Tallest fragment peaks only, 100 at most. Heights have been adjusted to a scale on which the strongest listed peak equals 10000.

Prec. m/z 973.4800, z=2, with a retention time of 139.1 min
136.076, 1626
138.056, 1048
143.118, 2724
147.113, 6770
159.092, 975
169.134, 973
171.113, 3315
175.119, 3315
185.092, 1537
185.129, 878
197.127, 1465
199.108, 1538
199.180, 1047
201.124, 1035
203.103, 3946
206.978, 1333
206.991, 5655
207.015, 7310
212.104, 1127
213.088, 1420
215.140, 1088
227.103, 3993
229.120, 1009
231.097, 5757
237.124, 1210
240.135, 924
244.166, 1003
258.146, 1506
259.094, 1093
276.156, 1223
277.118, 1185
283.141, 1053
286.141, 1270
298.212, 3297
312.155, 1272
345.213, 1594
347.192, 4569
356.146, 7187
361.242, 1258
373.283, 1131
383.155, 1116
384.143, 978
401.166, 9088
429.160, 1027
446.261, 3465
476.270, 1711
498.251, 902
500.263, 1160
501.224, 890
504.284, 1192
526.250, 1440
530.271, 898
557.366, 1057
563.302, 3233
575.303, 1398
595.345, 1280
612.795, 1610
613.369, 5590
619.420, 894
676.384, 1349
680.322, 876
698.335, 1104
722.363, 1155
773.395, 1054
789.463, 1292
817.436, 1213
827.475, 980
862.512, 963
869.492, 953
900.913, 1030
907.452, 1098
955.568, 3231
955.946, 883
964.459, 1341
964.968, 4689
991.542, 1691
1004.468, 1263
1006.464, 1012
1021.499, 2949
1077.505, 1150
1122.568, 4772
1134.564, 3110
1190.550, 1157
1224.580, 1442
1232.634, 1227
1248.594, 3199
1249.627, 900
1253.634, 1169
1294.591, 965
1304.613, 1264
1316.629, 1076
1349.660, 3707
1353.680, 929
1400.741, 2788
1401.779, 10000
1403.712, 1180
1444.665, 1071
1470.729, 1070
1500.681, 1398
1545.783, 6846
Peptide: (ac)-KDDPVTNLNNAFEVAEK
Assignment confidence: 99%
Alternatives: nothing close
Mods: acetylation on the N-terminus; Calculated monoisotopic mass: 1944.9429 Da; Error: +1.3 ppm; Bonds covered: 14 of 16; From protein: Alpha-actinin-4 (ACTN4, O43707); Protein positions: 217-233; Taxon: Homo sapiens; Measured neutral mass: 1944.945 Da
Ions assigned: a1 at 143.118; y1 at 147.113; b1 at 171.113; a2 at 258.146; y2 at 276.156; b2 at 286.141; int DPV at 312.155; y3 at 347.192; b3-H2O at 383.155; b3-NH3 at 384.143; b3 at 401.166; y4 at 446.261; y5 at 575.303; b11^2+ at 612.795; b6-H2O at 680.322; b6 at 698.335; y6 at 722.363; y14^2+ at 773.395; y8 at 907.452; p-H2O^2+ at 964.459; p-NH3^2+ at 964.968; y9-NH3 at 1004.468; y9 at 1021.499; y10 at 1134.564; b11 at 1224.580; y12 at 1349.660; b13 at 1500.681; y14 at 1545.783

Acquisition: Taxon: Homo sapiens. Experimental condition: strain: OVISE; material: cultured cells; genotype: ARID1A mutant with tet-inducible wild-type ARID1A; treatment: doxycycline (ARID1A induction); dose: 1 µg/ml; time: 96 h; medium: RPMI 1640 with 10% fetal calf serum. Proteolysis was carried out with trypsin. How were the ions fragmented? By HCD.